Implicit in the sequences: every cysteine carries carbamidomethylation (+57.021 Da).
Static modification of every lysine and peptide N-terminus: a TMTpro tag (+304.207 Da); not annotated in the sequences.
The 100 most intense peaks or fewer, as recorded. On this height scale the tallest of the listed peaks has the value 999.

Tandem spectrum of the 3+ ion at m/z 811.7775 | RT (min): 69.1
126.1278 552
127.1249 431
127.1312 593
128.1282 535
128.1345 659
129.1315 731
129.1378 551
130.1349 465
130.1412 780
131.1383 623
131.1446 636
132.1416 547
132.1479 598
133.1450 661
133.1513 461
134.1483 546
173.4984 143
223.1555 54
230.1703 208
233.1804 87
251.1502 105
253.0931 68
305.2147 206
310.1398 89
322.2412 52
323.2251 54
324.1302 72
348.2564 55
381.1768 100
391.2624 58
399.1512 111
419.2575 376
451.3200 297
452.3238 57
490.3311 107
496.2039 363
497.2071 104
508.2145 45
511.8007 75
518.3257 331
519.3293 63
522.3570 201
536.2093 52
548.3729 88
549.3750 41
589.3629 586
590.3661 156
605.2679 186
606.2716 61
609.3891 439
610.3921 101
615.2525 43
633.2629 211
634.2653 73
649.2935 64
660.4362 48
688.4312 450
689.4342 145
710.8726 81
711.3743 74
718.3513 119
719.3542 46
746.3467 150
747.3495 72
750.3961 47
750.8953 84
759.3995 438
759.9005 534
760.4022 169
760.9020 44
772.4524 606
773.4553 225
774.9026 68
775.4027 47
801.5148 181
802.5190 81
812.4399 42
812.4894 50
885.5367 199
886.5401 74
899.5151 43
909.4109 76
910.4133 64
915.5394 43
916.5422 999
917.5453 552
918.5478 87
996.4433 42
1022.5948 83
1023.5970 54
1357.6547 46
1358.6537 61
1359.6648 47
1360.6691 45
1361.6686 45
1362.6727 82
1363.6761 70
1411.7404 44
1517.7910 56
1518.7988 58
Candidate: NVAVLDPPDADHLYSAK
Conf.: very strong
Lower-ranked matches: none
Modified residues: only the fixed ones
Elemental formula: C97[13C]14H175N23[15N]4O33
Mass error: -3.7 ppm
Intensity explained: 90%
Cleavages seen: 13 of 16
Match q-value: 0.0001
Residues the ladder does not order: P8-D11
Labelled peaks: 126.1278 -> reporter, 127.1249 -> reporter, 127.1312 -> reporter, 128.1282 -> reporter, 128.1345 -> reporter, 129.1315 -> reporter, 129.1378 -> reporter, 130.1349 -> reporter, 130.1412 -> reporter, 131.1383 -> reporter, 131.1446 -> reporter, 132.1416 -> reporter, 132.1479 -> reporter, 133.1450 -> reporter, 133.1513 -> reporter, 134.1483 -> reporter, 223.1555 -> internal HL-CO, 251.1502 -> internal HL, 253.0931 -> internal DH, 305.2147 -> tag ion, 310.1398 -> internal DPP, 324.1302 -> internal ADH, 381.1768 -> internal PPDA, 391.2624 -> a1, 399.1512 -> internal PDAD, 419.2575 -> b1, 451.3200 -> y1, 452.3238 -> y1 M+1, 490.3311 -> a2, 496.2039 -> internal PPDAD, 497.2071 -> internal PPDAD M+1, 511.8007 -> y6++, 518.3257 -> b2, 519.3293 -> b2 M+1, 522.3570 -> y2, 536.2093 -> internal PDADH, 589.3629 -> b3, 590.3661 -> b3 M+1, 609.3891 -> y3, 610.3921 -> y3 M+1, 633.2629 -> internal PPDADH, 634.2653 -> internal PPDADH M+1, 649.2935 -> internal PDADHL, 660.4362 -> a4, 688.4312 -> b4, 689.4342 -> b4 M+1, 710.8726 -> y10++, 711.3743 -> y10++ M+1, 750.3961 -> y11-H2O++, 750.8953 -> y11-H2O++ M+1, 759.3995 -> y11++, 759.9005 -> y11++ M+1, 760.4022 -> y11++ M+2, 760.9020 -> y11++ M+3, 772.4524 -> y4, 773.4553 -> y4 M+1, 774.9026 -> b12++, 775.4027 -> b12++ M+1, 801.5148 -> b5, 802.5190 -> b5 M+1, 885.5367 -> y5, 886.5401 -> y5 M+1, 899.5151 -> b6-NH3, 916.5422 -> b6, 917.5453 -> b6 M+1, 918.5478 -> b6 M+2, 1022.5948 -> y6, 1023.5970 -> y6 M+1, 1411.7404 -> b11, 1517.7910 -> y11, 1518.7988 -> y11 M+1

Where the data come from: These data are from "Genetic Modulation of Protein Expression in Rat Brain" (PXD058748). The specimen is from Rattus norvegicus. Recorded for this sample: material: whole brain. Digestion: trypsin. Which instrument and fragmentation? Orbitrap Fusion and HCD.